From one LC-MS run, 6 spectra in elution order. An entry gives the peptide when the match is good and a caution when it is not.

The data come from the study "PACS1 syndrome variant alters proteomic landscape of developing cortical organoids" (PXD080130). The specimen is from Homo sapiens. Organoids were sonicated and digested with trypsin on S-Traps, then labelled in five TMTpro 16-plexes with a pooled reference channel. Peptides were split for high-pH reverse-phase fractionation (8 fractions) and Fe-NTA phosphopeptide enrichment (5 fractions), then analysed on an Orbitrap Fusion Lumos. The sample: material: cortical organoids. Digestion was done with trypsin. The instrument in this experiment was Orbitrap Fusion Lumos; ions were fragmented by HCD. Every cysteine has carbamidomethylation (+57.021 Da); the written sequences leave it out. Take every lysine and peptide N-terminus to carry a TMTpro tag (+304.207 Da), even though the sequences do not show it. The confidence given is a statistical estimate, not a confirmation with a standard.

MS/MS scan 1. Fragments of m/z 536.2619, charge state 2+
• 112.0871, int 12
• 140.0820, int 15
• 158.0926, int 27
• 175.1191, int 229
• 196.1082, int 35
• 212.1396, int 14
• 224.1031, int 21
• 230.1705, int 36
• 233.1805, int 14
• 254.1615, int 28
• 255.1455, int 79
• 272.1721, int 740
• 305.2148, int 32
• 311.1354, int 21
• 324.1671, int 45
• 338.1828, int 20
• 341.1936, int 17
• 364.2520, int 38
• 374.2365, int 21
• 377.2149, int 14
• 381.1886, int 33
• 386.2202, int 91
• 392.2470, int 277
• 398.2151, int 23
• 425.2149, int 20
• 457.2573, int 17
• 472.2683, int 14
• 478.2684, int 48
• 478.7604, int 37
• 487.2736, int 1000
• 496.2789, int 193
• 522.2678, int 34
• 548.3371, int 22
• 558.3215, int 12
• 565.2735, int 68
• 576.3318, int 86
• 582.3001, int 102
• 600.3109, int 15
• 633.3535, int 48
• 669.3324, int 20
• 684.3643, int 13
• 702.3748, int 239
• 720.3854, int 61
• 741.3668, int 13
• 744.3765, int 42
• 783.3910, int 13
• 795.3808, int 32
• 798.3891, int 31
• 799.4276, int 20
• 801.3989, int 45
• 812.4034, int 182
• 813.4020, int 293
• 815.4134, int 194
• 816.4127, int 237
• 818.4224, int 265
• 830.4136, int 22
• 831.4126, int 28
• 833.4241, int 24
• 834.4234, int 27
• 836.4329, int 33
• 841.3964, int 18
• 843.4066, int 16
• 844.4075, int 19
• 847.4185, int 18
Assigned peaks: 175.12 [y1 +R], 272.17 [y2 +P], 392.25 [b1 +S], 576.33 [b3 +PS], 633.35 [b4 +G], 158.09 [y1-NH3], 254.16 [y2-H2O], 255.15 [y2-NH3], 341.19 [y3-H3PO4], 398.22 [y4-H3PO4], 582.30 [y6-H3PO4], 558.32 [b3-H2O], 702.37 [b5-H3PO4], 799.43 [b6-H3PO4], 364.25 [a1], 548.34 [a3], 487.27 [parent-H3PO4^2], 112.09 [immonium R-NH3], 305.21 [whole tag]
Match: SPSGS[Phospho]PR (high, 99%)
Elemental formula: C35[13C]7H72N11[15N]2O17P
Error: +0.9 ppm
Source protein: Serine/arginine-rich splicing factor 7 (SRSF7, Q16629)
Species: Homo sapiens

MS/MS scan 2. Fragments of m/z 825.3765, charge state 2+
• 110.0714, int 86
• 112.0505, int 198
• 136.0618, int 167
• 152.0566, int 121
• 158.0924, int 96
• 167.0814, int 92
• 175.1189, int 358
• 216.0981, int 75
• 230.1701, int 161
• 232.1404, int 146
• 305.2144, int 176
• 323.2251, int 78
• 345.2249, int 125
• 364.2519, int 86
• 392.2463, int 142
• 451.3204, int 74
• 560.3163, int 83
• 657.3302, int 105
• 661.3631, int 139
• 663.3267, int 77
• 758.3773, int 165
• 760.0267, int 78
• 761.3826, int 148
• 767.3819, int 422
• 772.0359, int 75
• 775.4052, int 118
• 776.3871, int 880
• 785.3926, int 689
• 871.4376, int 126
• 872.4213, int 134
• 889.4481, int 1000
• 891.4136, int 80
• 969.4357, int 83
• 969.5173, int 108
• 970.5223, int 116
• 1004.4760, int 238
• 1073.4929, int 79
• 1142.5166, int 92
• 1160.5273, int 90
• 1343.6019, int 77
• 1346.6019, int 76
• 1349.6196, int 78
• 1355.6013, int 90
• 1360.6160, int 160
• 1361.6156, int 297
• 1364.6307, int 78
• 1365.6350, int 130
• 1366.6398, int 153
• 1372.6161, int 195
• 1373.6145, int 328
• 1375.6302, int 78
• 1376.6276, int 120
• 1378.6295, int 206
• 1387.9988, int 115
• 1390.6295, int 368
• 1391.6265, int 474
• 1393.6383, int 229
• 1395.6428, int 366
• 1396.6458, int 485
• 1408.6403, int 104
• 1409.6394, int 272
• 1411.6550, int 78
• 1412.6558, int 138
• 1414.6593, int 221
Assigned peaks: 175.12 [y1 +R], 232.14 [y2 +G], 345.22 [y3 +L], 560.32 [y5 +NT], 661.36 [y6 +T], 775.41 [y7 +N], 889.45 [y8 +N], 1004.48 [y9 +D], 392.25 [b1 +S], 158.09 [y1-NH3], 758.38 [y7-NH3], 871.44 [y8-H2O], 872.42 [y8-NH3], 1073.49 [y10-H3PO4], 1160.53 [y11-H3PO4], 663.33 [b4-H3PO4], 891.41 [b6-H3PO4], 364.25 [a1], 776.39 [parent-H3PO4^2], 305.21 [whole tag]
Match: SSS[Phospho]DNNTNTLGR (medium, 75%); else SS[Phospho]SDNNTNTLGR (very low, 20%)
Source protein: E3 ubiquitin-protein ligase HECTD1 (HECTD1, Q9ULT8)
Species: Homo sapiens

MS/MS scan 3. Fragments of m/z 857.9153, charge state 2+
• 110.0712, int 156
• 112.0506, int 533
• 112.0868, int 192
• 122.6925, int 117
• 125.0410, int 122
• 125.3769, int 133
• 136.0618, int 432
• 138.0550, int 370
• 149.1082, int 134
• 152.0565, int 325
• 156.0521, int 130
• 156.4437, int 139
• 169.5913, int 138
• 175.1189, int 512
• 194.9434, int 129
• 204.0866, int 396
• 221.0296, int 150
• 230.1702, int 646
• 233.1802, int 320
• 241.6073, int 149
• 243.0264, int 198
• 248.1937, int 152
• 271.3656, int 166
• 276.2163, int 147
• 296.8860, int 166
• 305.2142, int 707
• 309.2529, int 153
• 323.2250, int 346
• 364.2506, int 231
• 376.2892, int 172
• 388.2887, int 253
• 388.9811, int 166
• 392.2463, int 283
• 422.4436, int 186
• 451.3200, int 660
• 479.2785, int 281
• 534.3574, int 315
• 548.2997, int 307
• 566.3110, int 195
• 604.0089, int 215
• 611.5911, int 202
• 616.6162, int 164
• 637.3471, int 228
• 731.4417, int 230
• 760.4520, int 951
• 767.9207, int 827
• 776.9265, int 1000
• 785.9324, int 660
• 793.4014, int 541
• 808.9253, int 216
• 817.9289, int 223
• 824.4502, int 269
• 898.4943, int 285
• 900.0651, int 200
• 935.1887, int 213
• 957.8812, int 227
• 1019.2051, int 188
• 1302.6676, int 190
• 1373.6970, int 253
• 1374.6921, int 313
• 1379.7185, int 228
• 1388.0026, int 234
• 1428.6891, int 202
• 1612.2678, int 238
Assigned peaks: 451.32 [y1 +K], 824.45 [y4 +PEM[Oxidation]], 392.25 [b1 +S], 479.28 [b2 +S], 566.31 [b3 +S], 637.35 [b4 +A], 534.36 [y2-CH4SO], 760.45 [y4-CH4SO], 548.30 [b3-H2O], 793.40 [b6-H3PO4], 364.25 [a1], 808.93 [parent-H3PO4^2], 305.21 [whole tag]
Match: SSSASS[Phospho]PEM[Oxidation]K (medium, 70%); else SSSAS[Phospho]SPEM[Oxidation]K (very low, 30%)
Source protein: Serine/arginine repetitive matrix protein 2 (SRRM2, Q9UQ35)
Species: Homo sapiens

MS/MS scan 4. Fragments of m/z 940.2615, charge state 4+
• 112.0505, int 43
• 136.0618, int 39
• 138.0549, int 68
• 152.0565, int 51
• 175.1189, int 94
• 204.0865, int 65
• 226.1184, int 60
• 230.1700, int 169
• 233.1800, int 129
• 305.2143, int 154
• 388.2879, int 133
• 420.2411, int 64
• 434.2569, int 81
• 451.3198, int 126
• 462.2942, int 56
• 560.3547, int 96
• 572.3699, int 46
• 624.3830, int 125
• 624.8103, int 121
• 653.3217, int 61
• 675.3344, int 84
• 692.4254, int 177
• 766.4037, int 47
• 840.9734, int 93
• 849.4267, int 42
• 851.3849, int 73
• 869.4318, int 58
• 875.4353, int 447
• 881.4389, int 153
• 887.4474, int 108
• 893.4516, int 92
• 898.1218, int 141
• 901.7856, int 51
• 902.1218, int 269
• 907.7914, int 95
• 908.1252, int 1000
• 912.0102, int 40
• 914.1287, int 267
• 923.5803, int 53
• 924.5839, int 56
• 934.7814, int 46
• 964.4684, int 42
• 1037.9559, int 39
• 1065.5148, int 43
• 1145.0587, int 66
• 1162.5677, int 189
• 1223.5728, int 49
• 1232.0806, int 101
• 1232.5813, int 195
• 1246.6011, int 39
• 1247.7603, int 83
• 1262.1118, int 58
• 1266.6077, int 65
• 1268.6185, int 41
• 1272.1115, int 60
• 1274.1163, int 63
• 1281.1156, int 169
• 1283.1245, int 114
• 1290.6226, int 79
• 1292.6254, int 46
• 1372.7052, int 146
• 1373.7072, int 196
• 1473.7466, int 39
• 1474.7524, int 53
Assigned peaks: 451.32 [y1 +K], 692.43 [y4 +PSG], 840.97 [y11^2], 912.01 [y13^2 +AA], 420.24 [b1 +D], 923.58 [b3 +KA], 462.29 [b3^2], 560.35 [b5^2 +PV], 1247.76 [b6 +Q], 624.38 [b6^2], 305.21 [whole tag], 924.58 [b3 M+1]
Match: DKAPVQPQQS[Phospho]PAAAPGGTDEKPSGK (fairly high, 90%)
Elemental formula: C136[13C]28H270N35[15N]8O53P
Error: -0.7 ppm
Source protein: 26S proteasome non-ATPase regulatory subunit 2 (PSMD2, Q13200)
Species: Homo sapiens

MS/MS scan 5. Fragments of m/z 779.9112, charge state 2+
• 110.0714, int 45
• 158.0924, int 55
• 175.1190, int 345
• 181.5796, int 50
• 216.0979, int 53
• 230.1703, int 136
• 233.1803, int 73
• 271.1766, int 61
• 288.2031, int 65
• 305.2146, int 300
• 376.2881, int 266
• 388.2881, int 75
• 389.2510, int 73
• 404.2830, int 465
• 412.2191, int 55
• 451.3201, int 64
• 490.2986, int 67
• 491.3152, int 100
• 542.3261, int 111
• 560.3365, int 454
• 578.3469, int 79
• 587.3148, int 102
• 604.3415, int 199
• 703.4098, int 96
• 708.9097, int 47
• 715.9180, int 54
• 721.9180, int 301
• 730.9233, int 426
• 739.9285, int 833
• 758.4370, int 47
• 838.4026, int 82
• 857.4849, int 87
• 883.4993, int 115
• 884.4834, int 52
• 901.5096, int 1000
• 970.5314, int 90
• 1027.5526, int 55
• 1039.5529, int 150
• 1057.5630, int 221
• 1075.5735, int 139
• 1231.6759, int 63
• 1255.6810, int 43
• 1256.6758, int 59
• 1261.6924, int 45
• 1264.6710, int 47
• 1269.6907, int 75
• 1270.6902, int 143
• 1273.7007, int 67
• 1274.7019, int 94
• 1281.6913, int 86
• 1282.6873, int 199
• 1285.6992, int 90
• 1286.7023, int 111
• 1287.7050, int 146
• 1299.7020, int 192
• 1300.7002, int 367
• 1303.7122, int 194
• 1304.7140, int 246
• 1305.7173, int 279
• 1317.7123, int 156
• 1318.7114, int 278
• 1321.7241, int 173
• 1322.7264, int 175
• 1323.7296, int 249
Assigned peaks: 175.12 [y1 +R], 288.20 [y2 +L], 389.25 [y3 +T], 490.30 [y4 +T], 604.34 [y5 +N], 703.41 [y6 +V], 901.51 [y8 +PT], 404.28 [b1 +V], 491.32 [b2 +S], 158.09 [y1-NH3], 271.18 [y2-NH3], 587.31 [y5-NH3], 883.50 [y8-H2O], 884.48 [y8-NH3], 970.53 [y9-H3PO4], 1057.56 [y10-H3PO4], 560.34 [b3-H3PO4], 758.44 [b5-H3PO4], 838.40 [b5-H2O], 376.29 [a1], 730.92 [parent-H3PO4^2], 216.10 [NT internal], 412.22 [PTVN internal], 305.21 [whole tag]
Match: VSS[Phospho]PTVNTTLR (high, 99%)
Elemental formula: C57[13C]7H113N16[15N]2O24P
Error: -0.6 ppm
Source protein: Kinesin light chain 4 (KLC4, Q9NSK0)
Species: Homo sapiens

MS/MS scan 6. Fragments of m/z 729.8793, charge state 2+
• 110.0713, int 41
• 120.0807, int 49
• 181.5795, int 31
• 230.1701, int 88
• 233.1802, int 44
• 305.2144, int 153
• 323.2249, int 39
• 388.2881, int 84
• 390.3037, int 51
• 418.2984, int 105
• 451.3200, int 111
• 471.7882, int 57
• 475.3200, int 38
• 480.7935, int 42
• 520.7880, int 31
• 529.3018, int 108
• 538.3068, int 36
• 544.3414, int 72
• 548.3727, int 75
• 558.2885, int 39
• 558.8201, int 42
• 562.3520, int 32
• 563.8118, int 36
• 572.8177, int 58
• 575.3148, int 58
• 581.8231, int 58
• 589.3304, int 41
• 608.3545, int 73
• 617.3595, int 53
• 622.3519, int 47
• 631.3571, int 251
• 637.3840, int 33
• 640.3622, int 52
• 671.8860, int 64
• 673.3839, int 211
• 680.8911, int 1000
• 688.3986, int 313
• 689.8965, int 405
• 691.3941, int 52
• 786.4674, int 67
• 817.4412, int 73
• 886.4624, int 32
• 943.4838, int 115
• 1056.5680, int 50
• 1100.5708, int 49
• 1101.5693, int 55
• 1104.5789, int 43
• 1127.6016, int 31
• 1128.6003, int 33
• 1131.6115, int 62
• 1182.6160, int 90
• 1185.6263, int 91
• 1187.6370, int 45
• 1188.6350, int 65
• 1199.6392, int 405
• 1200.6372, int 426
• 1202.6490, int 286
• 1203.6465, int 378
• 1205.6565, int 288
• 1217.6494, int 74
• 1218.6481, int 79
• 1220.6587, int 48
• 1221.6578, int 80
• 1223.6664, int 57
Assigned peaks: 575.31 [y5], 688.40 [y6 +I], 817.44 [y7 +E], 418.30 [b1 +L], 475.32 [b2 +G], 558.29 [y5-NH3], 886.46 [y8-H3PO4], 943.48 [y9-H3PO4], 544.34 [b3-H3PO4], 673.38 [b4-H3PO4], 786.47 [b5-H3PO4], 471.79 [b6-H3PO4^2], 529.30 [b7-H3PO4^2], 572.82 [b8-H3PO4^2], 622.35 [b9-H3PO4^2], 390.30 [a1], 680.89 [parent-H3PO4^2], 305.21 [whole tag]
Match: LGS[Phospho]EIRDSVV (high, 99%)
Elemental formula: C53[13C]7H105N14[15N]2O23P
Error: -0.8 ppm
Source protein: Semaphorin-4B (SEMA4B, Q9NPR2)
Species: Homo sapiens